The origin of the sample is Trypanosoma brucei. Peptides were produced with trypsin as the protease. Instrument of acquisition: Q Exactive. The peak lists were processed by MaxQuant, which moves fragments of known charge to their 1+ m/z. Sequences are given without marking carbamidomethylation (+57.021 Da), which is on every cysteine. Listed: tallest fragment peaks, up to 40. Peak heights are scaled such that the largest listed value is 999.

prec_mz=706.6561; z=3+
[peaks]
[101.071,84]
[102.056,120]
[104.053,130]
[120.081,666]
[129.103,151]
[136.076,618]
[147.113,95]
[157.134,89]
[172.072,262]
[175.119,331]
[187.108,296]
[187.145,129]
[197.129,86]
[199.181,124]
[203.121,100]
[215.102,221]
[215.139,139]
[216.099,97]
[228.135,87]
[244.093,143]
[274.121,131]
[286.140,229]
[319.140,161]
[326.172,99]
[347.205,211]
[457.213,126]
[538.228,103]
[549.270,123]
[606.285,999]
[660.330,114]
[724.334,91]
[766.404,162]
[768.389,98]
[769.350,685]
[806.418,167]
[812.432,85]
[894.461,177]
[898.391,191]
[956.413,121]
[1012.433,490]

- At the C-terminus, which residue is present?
  Arginine, i.e. R.

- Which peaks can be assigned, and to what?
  {"immonium E": 102.056, "immonium M": 104.053, "immonium F": 120.081, "immonium Y": 136.076, "b2": 172.072, "y1": 175.119, "internal-TL-CO": 187.145, "internal-TL-H2O": 197.129, "internal-TL": 215.139, "internal-NE-CO": 216.099, "internal-IN": 228.135, "internal-NE": 244.093, "b3": 319.140, "y3": 347.205, "y6": 606.285, "y7": 769.350, "y8": 898.391, "y9": 1012.433}

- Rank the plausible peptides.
  - GNFMTLEEAINEYGSDATR: 0.99

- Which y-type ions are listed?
  y1, y3, y6, y7, y8 and y9.

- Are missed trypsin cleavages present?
  There are none.

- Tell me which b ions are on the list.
  b2 and b3.